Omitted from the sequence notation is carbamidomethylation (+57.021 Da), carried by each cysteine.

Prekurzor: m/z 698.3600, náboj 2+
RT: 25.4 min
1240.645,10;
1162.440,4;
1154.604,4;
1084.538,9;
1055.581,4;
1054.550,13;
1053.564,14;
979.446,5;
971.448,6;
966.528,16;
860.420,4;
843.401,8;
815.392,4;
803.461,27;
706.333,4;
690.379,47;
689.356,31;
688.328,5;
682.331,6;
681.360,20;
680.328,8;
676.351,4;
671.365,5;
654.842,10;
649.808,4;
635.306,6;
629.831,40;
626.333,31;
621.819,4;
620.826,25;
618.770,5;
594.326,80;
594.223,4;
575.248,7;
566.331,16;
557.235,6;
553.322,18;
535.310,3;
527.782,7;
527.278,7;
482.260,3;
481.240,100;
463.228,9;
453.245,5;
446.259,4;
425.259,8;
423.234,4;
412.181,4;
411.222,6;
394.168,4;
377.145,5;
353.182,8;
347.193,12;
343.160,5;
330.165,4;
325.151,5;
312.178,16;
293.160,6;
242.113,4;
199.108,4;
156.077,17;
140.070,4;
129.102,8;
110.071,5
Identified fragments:
110.071 → imm(H)
156.077 → y1
199.108 → internal PT
242.113 → b3
312.178 → y2
325.151 → b4-H2O
343.160 → b4
412.181 → b5-H2O
425.259 → y3
527.278 → y8 2+
527.782 → y8 2+ iso1
535.310 → y4-H2O
553.322 → y4
575.248 → b6-H2O
620.826 → b11 2+
626.333 → y10 2+
654.842 → y11 2+
688.328 → b7-H2O
689.356 → p-H2O 2+
690.379 → y5
706.333 → b7
803.461 → y6
843.401 → b8
966.528 → y7
971.448 → b9
1053.564 → y8
1084.538 → b10
1154.604 → y9
1240.645 → b11
First choice: SGPTSYLHQIRH
ID confidence: near certain
Modified residues: none
Formula: C61H94N20O18
Theoretical neutral mass: 1394.7055 Da
Error: -0.0 ppm
Explained intensity: 46%

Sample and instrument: The sample: run type: standard. Fragmentation was carried out by HCD. Material: synthetic peptides.